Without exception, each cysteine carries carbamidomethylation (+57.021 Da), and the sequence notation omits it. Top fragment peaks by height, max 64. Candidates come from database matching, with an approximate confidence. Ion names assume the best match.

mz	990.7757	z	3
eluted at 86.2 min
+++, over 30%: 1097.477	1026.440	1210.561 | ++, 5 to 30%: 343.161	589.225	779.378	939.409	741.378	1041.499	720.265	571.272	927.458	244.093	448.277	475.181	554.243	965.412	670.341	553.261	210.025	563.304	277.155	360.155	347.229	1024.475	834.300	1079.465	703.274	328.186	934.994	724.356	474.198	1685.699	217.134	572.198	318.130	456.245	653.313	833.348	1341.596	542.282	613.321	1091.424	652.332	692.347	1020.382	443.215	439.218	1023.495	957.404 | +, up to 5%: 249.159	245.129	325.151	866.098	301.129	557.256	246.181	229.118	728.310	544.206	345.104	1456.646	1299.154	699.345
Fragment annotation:
246.18	y2
347.23	y3
448.28	y4
563.30	y5
692.35	y6
779.38	y7
939.41	y8
1026.44	y9
1097.48	y10
1210.56	y11
1341.60	y12
1685.70	y15
965.41	y17(2+)
244.09	b2
343.16	b3
456.25	b4
571.27	b5
670.34	b6
741.38	b7
927.46	b8
1041.50	b9
1079.47	y10-H2O
325.15	b3-H2O
439.22	b4-NH3
553.26	b5-H2O
554.24	b5-NH3
652.33	b6-H2O
653.31	b6-NH3
724.36	b7-NH3
1023.50	b9-H2O
1024.48	b9-NH3
217.13	internal-PF-CO
229.12	internal-LD
245.13	internal-PF
301.13	internal-WN
318.13	internal-DTT
328.19	internal-DVL
345.10	internal-DDN
360.16	internal-PFD
443.22	internal-DVLD
474.20	internal-NPFD
475.18	internal-PFDD
589.23	internal-PFDDN
720.27	internal-PFDDNM
Leading candidate: QDVLDVAWNPFDDNMIASCSEDTTVK [0.99]
Chemical formula: C126H192N32O47S2; Precursor mass error: -0.2 ppm; Explained intensity: 83%; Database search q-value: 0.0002; Protein's organism: Porites lobata; Neutral mass: 2969.305 Da; Residues the ladder does not order: Q1-D2, P10-F11, D12-N14, V25-K26

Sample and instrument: Organism: Porites lobata. Coral host S9 fraction in 6 M urea, centrifuged to remove zooxanthellae; reduced, alkylated, trypsin-digested; nanoLC C18 (5-35% acetonitrile, 90 min) on Q Exactive, top-20 DDA, triplicate injections, QC every 5th injection. Sample conditions: material: coral fragment; extract: host S9 post-mitochondrial protein fraction, tryptic digest. Peptides were produced with trypsin as the protease. Acquired on Q Exactive with HCD.